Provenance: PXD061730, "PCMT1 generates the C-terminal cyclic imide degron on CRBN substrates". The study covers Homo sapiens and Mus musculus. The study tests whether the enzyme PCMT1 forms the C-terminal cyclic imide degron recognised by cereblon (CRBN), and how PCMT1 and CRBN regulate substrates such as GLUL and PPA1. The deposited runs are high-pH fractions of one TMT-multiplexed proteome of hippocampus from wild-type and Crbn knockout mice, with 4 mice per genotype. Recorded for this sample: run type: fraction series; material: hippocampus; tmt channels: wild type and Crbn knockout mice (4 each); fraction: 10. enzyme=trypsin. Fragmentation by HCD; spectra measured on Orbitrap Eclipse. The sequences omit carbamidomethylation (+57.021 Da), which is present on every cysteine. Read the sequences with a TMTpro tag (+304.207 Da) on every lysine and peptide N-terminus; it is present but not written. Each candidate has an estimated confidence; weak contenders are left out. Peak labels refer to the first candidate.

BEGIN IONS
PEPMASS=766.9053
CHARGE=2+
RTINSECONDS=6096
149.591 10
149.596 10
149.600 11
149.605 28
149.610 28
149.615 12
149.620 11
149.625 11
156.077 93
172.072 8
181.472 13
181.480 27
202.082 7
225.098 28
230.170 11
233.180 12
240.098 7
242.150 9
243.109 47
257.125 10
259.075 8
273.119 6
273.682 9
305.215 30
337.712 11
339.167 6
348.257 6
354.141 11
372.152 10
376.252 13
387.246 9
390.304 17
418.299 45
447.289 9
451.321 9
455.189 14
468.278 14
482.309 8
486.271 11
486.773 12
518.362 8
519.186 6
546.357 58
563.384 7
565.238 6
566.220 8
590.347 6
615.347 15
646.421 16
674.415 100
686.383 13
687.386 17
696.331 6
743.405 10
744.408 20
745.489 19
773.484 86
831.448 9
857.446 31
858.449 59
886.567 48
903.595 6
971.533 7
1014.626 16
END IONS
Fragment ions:
  156.077 y1 +H
  243.109 y2 +S
  372.152 y3 +E
  519.186 y4 +M[Oxidation]
  418.299 b1 +L
  546.357 b2 +Q
  674.415 b3 +Q
  773.484 b4 +V
  886.567 b5 +L
  1014.626 b6 +Q
  225.098 y2-H2O
  354.141 y3-H2O
  455.189 y4-CH4SO
  696.331 y6-CH4SO
  390.304 a1
  518.362 a2
  646.421 a3
  745.489 a4
  242.150 internal-LQ
  257.125 internal-QQ
  305.215 intact tag
Sequence: LQQVLQM[Oxidation]ESH
Probability correct: 99%
Modified residues: oxidation on M7
Molecular formula: C59[13C]7H110N16[15N]2O21S
Monoisotopic mass: 1531.7989 Da
Explained intensity: 55%